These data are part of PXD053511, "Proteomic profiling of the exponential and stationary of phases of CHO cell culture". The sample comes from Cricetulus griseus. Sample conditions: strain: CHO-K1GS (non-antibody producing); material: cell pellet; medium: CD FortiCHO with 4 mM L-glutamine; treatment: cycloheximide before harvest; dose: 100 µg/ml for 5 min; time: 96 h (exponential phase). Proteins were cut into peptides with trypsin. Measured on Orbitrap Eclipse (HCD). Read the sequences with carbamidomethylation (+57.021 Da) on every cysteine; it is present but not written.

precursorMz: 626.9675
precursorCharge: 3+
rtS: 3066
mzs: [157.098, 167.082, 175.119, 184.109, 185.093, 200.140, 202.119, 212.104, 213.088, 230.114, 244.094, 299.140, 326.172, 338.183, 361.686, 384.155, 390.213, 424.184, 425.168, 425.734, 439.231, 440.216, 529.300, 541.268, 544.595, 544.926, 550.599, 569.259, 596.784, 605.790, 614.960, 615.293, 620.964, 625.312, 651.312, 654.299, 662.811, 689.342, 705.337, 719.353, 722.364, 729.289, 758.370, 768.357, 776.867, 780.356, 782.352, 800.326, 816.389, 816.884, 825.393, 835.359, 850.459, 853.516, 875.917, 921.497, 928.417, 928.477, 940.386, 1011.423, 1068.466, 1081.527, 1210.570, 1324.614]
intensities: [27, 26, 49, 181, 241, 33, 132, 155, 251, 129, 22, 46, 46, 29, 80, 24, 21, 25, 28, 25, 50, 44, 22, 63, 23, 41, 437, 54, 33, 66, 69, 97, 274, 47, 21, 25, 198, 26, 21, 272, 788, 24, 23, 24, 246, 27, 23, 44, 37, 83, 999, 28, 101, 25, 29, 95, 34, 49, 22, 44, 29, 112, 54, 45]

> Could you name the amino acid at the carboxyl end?
Residue: arginine (R).

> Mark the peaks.
| m/z | ion |
|---|---|
| 825.393 | y13++ |
| 722.364 | y5+ |
| 550.599 | y13+++ |
| 620.964 | parent-H2O+++ |
| 719.353 | y11++ |
| 213.088 | b2-NH3+ |
| 776.867 | y12++ |
| 662.811 | y10++ |
| 212.104 | b2-H2O+ |
| 202.119 | a2+ |
| 230.114 | b2+ |
| 1081.527 | y8+ |
| 850.459 | y6+ |
| 921.497 | y7+ |
| 816.884 | y13-NH3++ |
| 361.686 | y5++ |
| 605.790 | y9++ |
| 541.268 | y8++ |
| 1210.570 | y9+ |
| 569.259 | PDLNE internal |
| 439.231 | y3+ |
| 175.119 | y1+ |
| 625.312 | y4+ |
| 326.172 | PDL internal |
| 1324.614 | y10+ |
| 440.216 | PDLN internal |
| 1011.423 | b9-H2O+ |
| 816.389 | y13-H2O++ |
| 596.784 | y9-H2O++ |
| 200.140 | AK internal |
| 875.917 | y14++ |
| 338.183 | y2+ |
| 425.168 | b4-NH3+ |
| 780.356 | b7-H2O+ |
| 424.184 | b4-H2O+ |
| 425.734 | y6++ |
| 654.299 | y10-NH3++ |
| 768.357 | y12-NH3++ |
| 729.289 | PDLNEC internal |
| 940.386 | b8-H2O+ |
| 244.094 | NE internal |
| 705.337 | y5-NH3+ |
| 651.312 | b6-H2O+ |

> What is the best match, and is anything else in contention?
QTPDLNECAKPWTYR
Estimated confidence: 99%
Apparently also in the isolation window: YYGINDPVADK [z=2] - b3+ 384.155, y5+ 529.300, y7+ 758.370, y9+ 928.477